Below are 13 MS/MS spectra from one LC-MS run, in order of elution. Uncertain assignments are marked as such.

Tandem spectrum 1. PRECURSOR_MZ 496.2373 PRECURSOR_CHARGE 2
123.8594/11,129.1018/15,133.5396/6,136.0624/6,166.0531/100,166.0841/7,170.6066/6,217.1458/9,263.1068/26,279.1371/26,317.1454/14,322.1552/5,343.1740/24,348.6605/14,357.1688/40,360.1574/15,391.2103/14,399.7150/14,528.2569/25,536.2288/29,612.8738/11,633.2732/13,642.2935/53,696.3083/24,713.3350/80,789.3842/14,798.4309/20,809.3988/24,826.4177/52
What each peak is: {"y1": 166.0531, "y2": 279.1371, "b4": 528.2569, "b5": 642.2935, "b6": 713.3350, "b6++": 357.1688, "b7": 826.4177, "b6-NH3": 696.3083, "b6-NH3++": 348.6605, "b7-NH3": 809.3988}
Plausible peptides:
1. KFDHNAIM[+15.9949] - 0.95
Modified residues: oxidation on M8; Precursor mass error: +0.8 ppm; Explained intensity: 63%; Taxon: Homo sapiens

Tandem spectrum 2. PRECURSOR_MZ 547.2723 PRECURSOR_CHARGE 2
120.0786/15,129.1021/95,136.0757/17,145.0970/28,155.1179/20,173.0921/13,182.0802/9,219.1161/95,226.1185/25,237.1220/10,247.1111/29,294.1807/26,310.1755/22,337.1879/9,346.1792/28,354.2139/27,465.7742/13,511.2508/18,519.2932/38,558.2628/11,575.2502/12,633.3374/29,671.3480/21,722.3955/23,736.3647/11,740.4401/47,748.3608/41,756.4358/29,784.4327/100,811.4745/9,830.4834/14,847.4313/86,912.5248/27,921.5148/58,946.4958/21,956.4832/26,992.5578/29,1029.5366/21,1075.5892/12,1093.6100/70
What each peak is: {"y2": 294.1807, "y4": 519.2932, "y5": 633.3374, "y6": 748.3608, "y7": 847.4313, "y8": 946.4958, "b2": 247.1111, "b3": 346.1792, "b5": 575.2502, "b5-CH4SO": 511.2508, "b7-CH4SO": 736.3647, "a2": 219.1161, "int. PQK": 354.2139, "F immonium": 120.0786}
Plausible peptides:
1. M[+15.9949]VVDNPQKF - 0.99
Modified residues: oxidation on M1; Precursor mass error: +2.4 ppm; Explained intensity: 39%; Taxon: Homo sapiens
Apparently also in the isolation window: TANDRILKY [z=2] - b2 173.0921, y1 182.0802, y2 310.1755, b5 558.2628, b6 671.3480, b7 784.4327, b8 912.5248, y7 921.5148, y8 992.5578

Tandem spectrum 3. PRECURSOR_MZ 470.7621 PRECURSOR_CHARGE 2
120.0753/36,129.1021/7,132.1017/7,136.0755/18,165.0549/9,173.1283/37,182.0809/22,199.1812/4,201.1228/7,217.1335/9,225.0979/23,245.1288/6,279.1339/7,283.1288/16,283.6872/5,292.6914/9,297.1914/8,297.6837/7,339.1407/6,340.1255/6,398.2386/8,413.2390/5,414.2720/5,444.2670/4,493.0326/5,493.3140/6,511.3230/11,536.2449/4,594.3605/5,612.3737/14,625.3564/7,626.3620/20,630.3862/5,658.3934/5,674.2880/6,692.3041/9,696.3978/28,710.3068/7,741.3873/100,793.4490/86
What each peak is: {"y1": 182.0809, "y2": 283.1288, "y5": 625.3564, "y6": 696.3978, "y7": 793.4490, "b2": 245.1288, "b4": 444.2670, "b6": 658.3934, "a2": 217.1335, "int. PAK": 297.1914, "int. PAKT": 398.2386, "int. AKTI": 414.2720, "int. PAKTI": 511.3230, "int. PAKTIT": 612.3737, "Y immonium": 136.0755}
Plausible peptides:
1. FPAKTITY - 0.99
Modified residues: none; Precursor mass error: +3.3 ppm; Explained intensity: 42%; Taxon: Homo sapiens

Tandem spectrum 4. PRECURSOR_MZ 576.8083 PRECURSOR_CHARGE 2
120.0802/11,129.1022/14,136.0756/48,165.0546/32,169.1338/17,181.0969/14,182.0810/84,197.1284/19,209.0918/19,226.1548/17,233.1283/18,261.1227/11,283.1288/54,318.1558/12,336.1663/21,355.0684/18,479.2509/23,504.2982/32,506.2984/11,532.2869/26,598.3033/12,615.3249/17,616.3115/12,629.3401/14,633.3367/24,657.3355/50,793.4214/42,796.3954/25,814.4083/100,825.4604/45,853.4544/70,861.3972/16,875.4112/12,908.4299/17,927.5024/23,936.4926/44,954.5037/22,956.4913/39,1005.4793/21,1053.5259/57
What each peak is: {"y1": 182.0810, "y8": 793.4214, "y9": 956.4913, "y10": 1053.5259, "b2": 197.1284, "b6": 616.3115, "b6-H2O": 598.3033, "b10-NH3": 954.5037, "a2": 169.1338, "Y immonium": 136.0756}
Plausible peptides:
1. VPYANAKGIGY - 0.99
Modified residues: none; Precursor mass error: +3.9 ppm; Explained intensity: 30%; Taxon: Homo sapiens

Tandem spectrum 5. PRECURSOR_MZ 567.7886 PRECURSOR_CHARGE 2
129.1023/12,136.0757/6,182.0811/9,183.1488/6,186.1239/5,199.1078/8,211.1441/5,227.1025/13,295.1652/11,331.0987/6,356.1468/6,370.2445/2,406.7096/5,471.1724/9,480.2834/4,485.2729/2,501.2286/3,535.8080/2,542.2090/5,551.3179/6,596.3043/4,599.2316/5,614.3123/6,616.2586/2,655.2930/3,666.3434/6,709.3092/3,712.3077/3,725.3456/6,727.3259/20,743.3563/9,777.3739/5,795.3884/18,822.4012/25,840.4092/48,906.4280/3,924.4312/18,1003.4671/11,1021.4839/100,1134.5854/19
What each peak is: {"y1": 182.0811, "y2": 295.1652, "y4": 480.2834, "y5": 551.3179, "y6": 666.3434, "y7": 795.3884, "y8": 924.4312, "y9": 1021.4839, "b2": 211.1441, "b6": 655.2930, "b7": 712.3077, "b8": 840.4092, "y7-H2O": 777.3739, "y8-H2O": 906.4280, "y9-H2O": 1003.4671, "b8-H2O": 822.4012, "a2": 183.1488, "int. GK": 186.1239, "int. PE-CO": 199.1078, "int. PE": 227.1025, "int. PEE": 356.1468, "int. AGKL": 370.2445, "int. PEED": 471.1724, "int. PEEDA": 542.2090, "int. PEEDAG": 599.2316, "Y immonium": 136.0757}
Plausible peptides:
1. IPEEDAGKLY - 0.99
Modified residues: none; Precursor mass error: +1.9 ppm; Explained intensity: 77%; Taxon: Homo sapiens

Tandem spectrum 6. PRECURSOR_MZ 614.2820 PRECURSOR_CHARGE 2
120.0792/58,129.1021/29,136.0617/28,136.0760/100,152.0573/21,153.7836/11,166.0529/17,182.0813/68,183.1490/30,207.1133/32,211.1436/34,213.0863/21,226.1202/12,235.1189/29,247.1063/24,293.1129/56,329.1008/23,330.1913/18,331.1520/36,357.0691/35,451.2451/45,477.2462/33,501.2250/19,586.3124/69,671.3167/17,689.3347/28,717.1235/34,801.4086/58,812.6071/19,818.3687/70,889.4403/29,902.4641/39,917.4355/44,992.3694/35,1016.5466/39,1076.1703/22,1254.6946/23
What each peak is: {"y1": 182.0813, "b2": 235.1189, "b4": 477.2462, "b7": 818.3687, "b8": 917.4355, "y2-H2O": 293.1129, "b3-H2O": 330.1913, "b6-H2O": 671.3167, "a8": 889.4403, "Y immonium": 136.0760}
Plausible peptides:
1. HPLEPDEVEY - 0.99
Modified residues: none; Precursor mass error: +3.2 ppm; Explained intensity: 36%; Taxon: Homo sapiens

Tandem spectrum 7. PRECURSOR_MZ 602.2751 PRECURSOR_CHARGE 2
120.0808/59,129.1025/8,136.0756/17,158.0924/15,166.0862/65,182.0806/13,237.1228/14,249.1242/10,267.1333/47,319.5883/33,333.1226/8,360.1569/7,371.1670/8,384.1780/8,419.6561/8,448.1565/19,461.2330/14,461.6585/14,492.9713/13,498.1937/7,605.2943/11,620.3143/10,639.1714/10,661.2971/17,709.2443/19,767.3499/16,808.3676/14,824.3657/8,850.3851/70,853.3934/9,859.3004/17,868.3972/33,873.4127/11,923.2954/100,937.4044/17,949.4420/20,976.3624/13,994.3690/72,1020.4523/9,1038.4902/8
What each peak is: {"y1": 166.0862, "y2": 267.1333, "b3": 333.1226, "b6": 661.2971, "b7": 808.3676, "b8": 937.4044, "y2-H2O": 249.1242, "b8-CH4SO": 873.4127, "b9-H2O": 1020.4523, "a2": 158.0924, "F immonium": 120.0808}
Plausible peptides:
1. NAM[+15.9949]KEAFETF - 0.99
Modified residues: oxidation on M3; Precursor mass error: +6.5 ppm; Explained intensity: 31%; Taxon: Homo sapiens

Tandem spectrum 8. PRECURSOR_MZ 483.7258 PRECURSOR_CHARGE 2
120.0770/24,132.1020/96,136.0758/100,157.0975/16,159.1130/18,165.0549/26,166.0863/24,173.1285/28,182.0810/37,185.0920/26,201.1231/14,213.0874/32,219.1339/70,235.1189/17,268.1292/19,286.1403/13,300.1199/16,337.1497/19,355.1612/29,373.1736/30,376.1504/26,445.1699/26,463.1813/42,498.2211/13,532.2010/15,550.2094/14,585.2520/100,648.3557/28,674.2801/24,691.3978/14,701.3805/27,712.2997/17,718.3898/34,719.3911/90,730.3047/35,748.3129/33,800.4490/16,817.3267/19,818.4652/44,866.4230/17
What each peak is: {"y1": 132.1020, "y2": 219.1339, "b2": 185.0920, "b3": 286.1403, "b4": 373.1736, "b6": 585.2520, "b7": 748.3129, "y2-H2O": 201.1231, "b3-H2O": 268.1292, "b4-H2O": 355.1612, "b7-H2O": 730.3047, "a2": 157.0975, "int. PD": 213.0874, "int. SPD": 300.1199, "int. PDY": 376.1504, "int. SPDY": 463.1813, "int. PTSPD": 498.2211, "Y immonium": 136.0758}
Plausible peptides:
1. SPTSPDYSL - 0.99
Modified residues: none; Precursor mass error: +3.0 ppm; Explained intensity: 55%; Taxon: Homo sapiens

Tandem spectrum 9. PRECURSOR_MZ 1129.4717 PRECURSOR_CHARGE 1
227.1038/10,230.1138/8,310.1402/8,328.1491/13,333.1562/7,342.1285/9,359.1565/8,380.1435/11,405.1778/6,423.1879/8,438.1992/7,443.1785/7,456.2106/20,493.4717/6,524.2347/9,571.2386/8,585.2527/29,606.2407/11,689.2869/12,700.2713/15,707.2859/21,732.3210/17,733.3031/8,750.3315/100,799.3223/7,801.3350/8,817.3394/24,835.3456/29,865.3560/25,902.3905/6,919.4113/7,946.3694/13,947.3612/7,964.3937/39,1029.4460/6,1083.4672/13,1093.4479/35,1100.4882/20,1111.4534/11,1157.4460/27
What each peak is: {"y3": 423.1879, "y4": 524.2347, "y6": 750.3315, "y7": 865.3560, "b3": 380.1435, "b5": 606.2407, "b6": 707.2859, "b7": 835.3456, "b8": 964.3937, "y3-H2O": 405.1778, "y6-H2O": 732.3210, "y6-NH3": 733.3031, "b7-H2O": 817.3394, "b8-H2O": 946.3694, "b8-NH3": 947.3612, "prec-H2O": 1111.4534, "int. PE": 227.1038, "int. TQ": 230.1138, "int. PET-H2O": 310.1402, "int. PET": 328.1491, "int. DPE": 342.1285, "int. ETQ": 359.1565, "int. DPET": 443.1785, "int. PETQ": 456.2106, "int. PETQE": 585.2527}
Plausible peptides:
1. TYDPETQEF - 0.99
Modified residues: none; Precursor mass error: +2.9 ppm; Explained intensity: 71%; Taxon: Homo sapiens

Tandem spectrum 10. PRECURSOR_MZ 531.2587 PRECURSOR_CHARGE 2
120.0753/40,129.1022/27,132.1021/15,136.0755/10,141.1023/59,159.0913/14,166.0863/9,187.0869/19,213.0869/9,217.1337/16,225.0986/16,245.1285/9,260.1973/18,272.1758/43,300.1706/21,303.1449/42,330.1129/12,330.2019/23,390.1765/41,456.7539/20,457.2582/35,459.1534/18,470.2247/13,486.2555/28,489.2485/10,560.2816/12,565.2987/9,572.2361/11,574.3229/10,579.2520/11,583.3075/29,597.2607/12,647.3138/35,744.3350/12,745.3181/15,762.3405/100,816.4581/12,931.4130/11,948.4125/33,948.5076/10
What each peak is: {"y1": 166.0863, "y2": 303.1449, "y3": 390.1765, "y4": 489.2485, "y4++": 245.1285, "y5": 560.2816, "y6": 647.3138, "y7": 762.3405, "y8": 948.4125, "b2": 300.1706, "y7-H2O": 744.3350, "a2": 272.1758, "int. SH": 225.0986, "W immonium": 159.0913}
Plausible peptides:
1. LWDSAVSHF - 0.99
Modified residues: none; Precursor mass error: +4.8 ppm; Explained intensity: 45%; Taxon: Homo sapiens

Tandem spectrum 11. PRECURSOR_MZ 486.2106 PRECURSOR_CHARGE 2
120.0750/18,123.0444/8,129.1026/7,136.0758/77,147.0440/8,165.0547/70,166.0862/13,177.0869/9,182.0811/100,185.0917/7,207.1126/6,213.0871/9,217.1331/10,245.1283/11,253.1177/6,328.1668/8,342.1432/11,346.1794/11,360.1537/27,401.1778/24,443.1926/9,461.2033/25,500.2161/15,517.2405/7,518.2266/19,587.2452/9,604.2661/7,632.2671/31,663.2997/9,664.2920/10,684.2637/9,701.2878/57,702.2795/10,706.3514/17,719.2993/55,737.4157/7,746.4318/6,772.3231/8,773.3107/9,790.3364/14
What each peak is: {"y1": 182.0811, "y2": 253.1177, "b2": 213.0871, "b3": 360.1537, "b4": 461.2033, "b5": 518.2266, "b6": 632.2671, "b7": 719.2993, "b8": 790.3364, "b3-H2O": 342.1432, "b4-H2O": 443.1926, "b5-H2O": 500.2161, "b7-H2O": 701.2878, "b7-NH3": 702.2795, "b8-H2O": 772.3231, "b8-NH3": 773.3107, "a2": 185.0917, "int. PF-CO": 217.1331, "int. PF": 245.1283, "int. PFTGN": 517.2405, "Y immonium": 136.0758}
Plausible peptides:
1. DPFTGNSAY - 0.95
Modified residues: none; Precursor mass error: +3.5 ppm; Explained intensity: 67%; Taxon: Homo sapiens

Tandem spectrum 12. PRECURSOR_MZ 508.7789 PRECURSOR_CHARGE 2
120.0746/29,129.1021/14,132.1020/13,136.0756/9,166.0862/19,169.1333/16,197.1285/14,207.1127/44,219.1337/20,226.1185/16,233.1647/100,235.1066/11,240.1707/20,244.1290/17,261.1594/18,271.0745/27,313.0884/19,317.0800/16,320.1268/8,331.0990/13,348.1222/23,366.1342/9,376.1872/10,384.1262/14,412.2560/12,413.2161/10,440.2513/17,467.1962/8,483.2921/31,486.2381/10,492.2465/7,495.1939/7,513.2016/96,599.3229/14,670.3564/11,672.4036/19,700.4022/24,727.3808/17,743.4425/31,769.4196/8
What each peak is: {"y1": 132.1020, "y2": 219.1337, "b5": 486.2381, "b6": 599.3229, "b7": 670.3564, "b8": 727.3808}
Plausible peptides:
1. M[+15.9949]PAGLIAGASL - 0.90
Modified residues: oxidation on M1; Precursor mass error: +5.9 ppm; Explained intensity: 10%; Taxon: Homo sapiens

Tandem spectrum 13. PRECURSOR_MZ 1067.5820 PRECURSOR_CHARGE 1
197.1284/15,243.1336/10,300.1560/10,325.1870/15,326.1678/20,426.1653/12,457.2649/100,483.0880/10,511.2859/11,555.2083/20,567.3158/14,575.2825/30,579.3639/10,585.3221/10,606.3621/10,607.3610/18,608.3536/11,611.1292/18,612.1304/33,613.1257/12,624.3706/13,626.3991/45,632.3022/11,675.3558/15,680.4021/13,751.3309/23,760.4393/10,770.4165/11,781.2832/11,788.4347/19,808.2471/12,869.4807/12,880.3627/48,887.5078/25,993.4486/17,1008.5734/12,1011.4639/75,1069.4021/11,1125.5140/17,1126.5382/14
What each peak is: {"b6": 624.3706, "b6-H2O": 606.3621, "b7-NH3": 770.4165, "b8-NH3": 869.4807}
Plausible peptides:
1. LPLNSVYVY - 0.60

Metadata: The sample was prepared from Homo sapiens. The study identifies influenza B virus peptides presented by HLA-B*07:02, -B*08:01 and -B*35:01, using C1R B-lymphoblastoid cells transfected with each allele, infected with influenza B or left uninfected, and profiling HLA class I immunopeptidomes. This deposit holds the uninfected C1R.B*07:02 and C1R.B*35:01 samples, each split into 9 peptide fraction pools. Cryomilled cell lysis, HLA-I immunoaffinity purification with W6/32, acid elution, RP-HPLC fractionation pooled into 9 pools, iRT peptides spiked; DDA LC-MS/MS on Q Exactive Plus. Was there a digestion step? No, the peptides were measured without protease treatment.